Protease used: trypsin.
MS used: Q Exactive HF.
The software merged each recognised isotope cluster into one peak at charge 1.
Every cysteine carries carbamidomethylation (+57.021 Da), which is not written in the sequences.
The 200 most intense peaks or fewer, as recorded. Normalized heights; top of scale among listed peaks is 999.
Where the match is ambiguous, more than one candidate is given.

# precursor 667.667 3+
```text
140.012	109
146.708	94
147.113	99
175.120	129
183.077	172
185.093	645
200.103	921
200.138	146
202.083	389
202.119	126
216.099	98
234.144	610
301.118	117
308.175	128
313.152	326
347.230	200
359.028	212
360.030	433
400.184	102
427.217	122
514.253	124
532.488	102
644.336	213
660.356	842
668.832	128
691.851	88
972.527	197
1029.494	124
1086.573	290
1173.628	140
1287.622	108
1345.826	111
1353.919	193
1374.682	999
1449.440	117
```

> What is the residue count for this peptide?
Length: 21 residues.

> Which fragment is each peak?
147.113 [y1 +K] | 234.144 [y2 +S] | 347.230 [y3 +L] | 660.356 [y6 +PSE] | 972.527 [y9 +PSK] | 1086.573 [y11 +GG] | 1173.628 [y12 +S] | 644.336 [y14^2 +GG] | 1374.682 [y15 +S] | 185.093 [b2 +[Acetyl]-AA] | 313.152 [b3 +Q] | 400.184 [b4 +S] | 200.103 [internal-AQ] | 202.083 [internal-SN] | 216.099 [internal-QS] | 427.217 [internal-PSEL] | 514.253 [internal-PSELS]

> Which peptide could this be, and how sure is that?
[Acetyl]-AAQSNISGGSGGPSKPSELSK
Reliability: secure

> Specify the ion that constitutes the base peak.
m/z 1374.682 represents y15, namely the last 15 residues (SGGSGGPSKPSELSK), charge 1+.

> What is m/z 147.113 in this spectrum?
The peak at m/z 147.113 is the ion y1, which here means the last residue (K), charge 1+.

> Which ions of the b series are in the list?
b2, b3 and b4.

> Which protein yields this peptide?
Cystathionine beta-lyase (VDGE_09037, A0A444S5P2), residues 329 to 349 (not unique: other genes encoding it, 1).